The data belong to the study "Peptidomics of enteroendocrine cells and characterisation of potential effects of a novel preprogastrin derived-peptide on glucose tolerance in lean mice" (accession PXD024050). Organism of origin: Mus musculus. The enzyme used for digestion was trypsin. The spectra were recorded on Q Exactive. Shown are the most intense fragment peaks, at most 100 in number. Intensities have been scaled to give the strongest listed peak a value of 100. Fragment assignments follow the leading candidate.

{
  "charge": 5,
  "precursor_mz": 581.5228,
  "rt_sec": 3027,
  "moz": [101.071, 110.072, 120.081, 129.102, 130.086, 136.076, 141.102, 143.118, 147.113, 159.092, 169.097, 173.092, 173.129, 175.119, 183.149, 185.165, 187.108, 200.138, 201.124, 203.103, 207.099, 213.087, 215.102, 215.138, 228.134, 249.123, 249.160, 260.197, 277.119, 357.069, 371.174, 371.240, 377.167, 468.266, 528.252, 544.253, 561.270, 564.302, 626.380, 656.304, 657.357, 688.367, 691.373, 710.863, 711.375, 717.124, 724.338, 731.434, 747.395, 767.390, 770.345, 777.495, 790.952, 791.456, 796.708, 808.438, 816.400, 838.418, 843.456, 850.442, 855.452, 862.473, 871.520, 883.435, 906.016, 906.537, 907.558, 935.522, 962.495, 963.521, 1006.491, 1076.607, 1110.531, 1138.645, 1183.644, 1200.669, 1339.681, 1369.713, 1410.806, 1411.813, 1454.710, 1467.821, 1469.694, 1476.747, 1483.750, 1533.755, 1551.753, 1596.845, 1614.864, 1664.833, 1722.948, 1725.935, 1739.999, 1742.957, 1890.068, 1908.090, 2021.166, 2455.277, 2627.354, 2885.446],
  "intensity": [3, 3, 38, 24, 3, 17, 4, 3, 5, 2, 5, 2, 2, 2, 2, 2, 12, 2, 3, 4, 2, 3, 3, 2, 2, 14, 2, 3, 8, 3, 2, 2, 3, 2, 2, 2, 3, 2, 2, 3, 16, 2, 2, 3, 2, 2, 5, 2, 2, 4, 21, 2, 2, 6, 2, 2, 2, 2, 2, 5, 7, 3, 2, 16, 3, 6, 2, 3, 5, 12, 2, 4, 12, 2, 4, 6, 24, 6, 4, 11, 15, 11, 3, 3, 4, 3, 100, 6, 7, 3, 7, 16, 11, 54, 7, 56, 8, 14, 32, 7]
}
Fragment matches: 101.071: imm Q, 129.102: y1-H2O+, 130.086: y1-NH3+, 147.113: y1+, 187.108: y2-NH3+, 228.134: internal-AVG, 377.167: b8-NH3++, 528.252: b6+, 656.304: b7+, 657.357: y6+, 767.390: b17-H2O++, 770.345: b8+, 883.435: b9+, 906.016: y19++, 1533.755: b17-H2O+, 1739.999: y18+, 1890.068: y20-H2O+, 1908.090: y20+, 2021.166: y21+
Best hit: DGRGAAQNIIPASTGAAKAVGKVIPELNGK (confidence 90%)
Modifications: none
Formula: C125H215N39O40
Theoretical neutral mass: 2902.5989 Da
Precursor mass error: -7.3 ppm
Intensity explained: 26%
Precursor neutral mass: 2902.578 Da
Likely also present: KGNFNYIEFTRILK/3 at m/z 581.66, with 260.197: y2+, 724.338: b6+, 777.495: y6+, 906.537: y7+, 1596.845: b13+, 1614.864: y13+